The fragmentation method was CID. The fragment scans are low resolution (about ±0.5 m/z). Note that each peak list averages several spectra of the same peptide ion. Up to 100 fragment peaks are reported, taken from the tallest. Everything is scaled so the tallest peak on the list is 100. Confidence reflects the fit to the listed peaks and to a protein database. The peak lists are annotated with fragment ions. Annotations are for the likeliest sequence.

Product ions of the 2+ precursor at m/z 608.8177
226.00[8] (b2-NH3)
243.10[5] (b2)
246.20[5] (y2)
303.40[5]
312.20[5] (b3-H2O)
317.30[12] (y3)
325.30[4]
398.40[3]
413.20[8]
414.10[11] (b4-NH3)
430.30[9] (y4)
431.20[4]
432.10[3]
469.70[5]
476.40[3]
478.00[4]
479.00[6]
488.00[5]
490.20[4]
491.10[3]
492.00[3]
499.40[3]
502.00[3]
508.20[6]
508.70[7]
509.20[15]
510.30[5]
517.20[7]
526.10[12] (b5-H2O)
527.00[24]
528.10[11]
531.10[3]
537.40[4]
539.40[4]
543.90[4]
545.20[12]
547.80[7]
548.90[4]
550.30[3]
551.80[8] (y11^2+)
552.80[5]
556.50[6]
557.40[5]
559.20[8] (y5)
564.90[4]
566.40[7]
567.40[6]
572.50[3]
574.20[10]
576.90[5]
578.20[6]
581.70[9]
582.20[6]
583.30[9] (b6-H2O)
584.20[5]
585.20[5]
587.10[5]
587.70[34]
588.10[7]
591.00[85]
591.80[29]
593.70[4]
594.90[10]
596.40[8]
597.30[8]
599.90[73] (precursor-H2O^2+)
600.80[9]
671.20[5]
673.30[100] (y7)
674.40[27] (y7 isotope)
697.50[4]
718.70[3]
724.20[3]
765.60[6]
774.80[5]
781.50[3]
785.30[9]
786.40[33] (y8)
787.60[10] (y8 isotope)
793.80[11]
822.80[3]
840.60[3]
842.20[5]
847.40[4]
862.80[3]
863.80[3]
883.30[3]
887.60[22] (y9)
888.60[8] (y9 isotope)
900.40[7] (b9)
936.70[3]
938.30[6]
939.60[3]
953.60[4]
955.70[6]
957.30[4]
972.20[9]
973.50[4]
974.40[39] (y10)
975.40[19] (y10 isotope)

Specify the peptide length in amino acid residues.
It contains 12 residues.

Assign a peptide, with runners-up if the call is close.
- NQSTIGGEIAAR, 99%